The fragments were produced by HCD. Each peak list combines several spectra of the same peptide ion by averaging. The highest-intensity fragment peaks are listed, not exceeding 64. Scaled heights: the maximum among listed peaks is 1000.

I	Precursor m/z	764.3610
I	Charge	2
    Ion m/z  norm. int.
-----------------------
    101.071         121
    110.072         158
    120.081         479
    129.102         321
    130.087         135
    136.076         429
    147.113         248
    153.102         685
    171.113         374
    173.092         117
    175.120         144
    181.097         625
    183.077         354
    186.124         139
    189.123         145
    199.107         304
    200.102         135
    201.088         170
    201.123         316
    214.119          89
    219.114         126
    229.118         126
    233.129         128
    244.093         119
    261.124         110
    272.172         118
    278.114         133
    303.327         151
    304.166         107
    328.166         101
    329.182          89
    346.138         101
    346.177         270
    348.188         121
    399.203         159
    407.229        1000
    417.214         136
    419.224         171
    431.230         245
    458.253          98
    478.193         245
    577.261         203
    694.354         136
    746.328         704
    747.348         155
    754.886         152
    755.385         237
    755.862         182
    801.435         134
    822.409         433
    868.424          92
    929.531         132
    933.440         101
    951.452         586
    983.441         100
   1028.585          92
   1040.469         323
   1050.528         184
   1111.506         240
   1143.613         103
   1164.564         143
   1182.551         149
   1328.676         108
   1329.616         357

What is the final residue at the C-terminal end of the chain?
K, lysine.

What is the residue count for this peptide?
14 residues long.

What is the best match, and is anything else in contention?
[Acetyl]-GVFAAGDC[Carbamidomethyl]TTVPYK
Match confidence: 99%
Runners-up: none close

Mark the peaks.
imm. F (120.081) | y1-H2O (129.102) | y1-NH3 (130.087) | imm. Y (136.076) | y1 (147.113) | a2 (171.113) | b2-H2O (181.097) | b2 (199.107) | int. AAG (200.102) | int. TV (201.123) | int. FA (219.114) | int. PY-CO (233.129) | int. AGD (244.093) | int. PY (261.124) | b3-H2O (328.166) | b3 (346.177) | b4-H2O (399.203) | y3 (407.229) | b4 (417.214) | y7 (868.424) | y8 (983.441) | y9 (1040.469) | y10 (1111.506) | y11 (1182.551) | y12 (1329.616)

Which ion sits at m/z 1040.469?
m/z 1040.469 is assigned as y9, that is, the last 9 residues (GDCTTVPYK), charge 1+.

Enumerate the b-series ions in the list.
b2, b3 and b4.

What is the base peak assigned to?
At m/z 407.229 the ion is y3, which denotes the last 3 residues (PYK), charge 1+.

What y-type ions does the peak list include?
y1, y3, y7, y8, y9, y10, y11 and y12.